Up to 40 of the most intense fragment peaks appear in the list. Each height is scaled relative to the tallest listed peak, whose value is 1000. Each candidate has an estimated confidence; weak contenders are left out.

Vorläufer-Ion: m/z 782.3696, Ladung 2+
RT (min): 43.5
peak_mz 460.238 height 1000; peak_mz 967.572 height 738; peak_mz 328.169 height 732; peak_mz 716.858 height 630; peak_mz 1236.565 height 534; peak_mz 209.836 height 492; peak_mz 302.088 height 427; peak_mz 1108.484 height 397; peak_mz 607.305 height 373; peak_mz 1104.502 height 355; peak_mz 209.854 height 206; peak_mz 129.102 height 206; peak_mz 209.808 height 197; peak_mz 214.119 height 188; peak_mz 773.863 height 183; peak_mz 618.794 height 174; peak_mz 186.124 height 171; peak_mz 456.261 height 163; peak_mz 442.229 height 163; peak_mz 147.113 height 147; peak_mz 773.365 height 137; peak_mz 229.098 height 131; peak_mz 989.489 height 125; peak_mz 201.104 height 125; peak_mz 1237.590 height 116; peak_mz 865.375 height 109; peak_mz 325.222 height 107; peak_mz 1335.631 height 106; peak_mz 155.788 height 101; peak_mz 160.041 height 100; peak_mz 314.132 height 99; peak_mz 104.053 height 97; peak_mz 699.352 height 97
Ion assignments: 147.113 = y1, 460.238 = y4, 607.305 = y5, 1108.484 = y9, 1236.565 = y10, 618.794 = y10^2, 1335.631 = y11, 716.858 = y12^2, 229.098 = b2, 328.169 = b3, 456.261 = b4, 699.352 = b6, 1104.502 = b9, 129.102 = y1-H2O, 442.229 = y4-H2O, 201.104 = a2, 773.365 = precursor-H2O^2, 773.863 = precursor-NH3^2, 314.132 = PSE internal, 325.222 = PVK internal, 104.053 = immonium M
Top candidate: MPVKQDEEFPSEK
Probability: 0.99
Mods: none
Monoisotopic mass: 1562.7287 Da
Mass error: -2.6 ppm
Explained intensity: 67%
Cleavages seen: 8 of 12
Observed mass: 1562.725 Da

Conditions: Sample conditions: organism: Liquorilactobacillus hordei; strain: TMW 1.1822; material: whole culture cells; treatment: none (single culture); time: 10 hour; medium: water kefir medium. Digestion was done with trypsin. MS2 spectra: HCD, acquired on Q Exactive HF.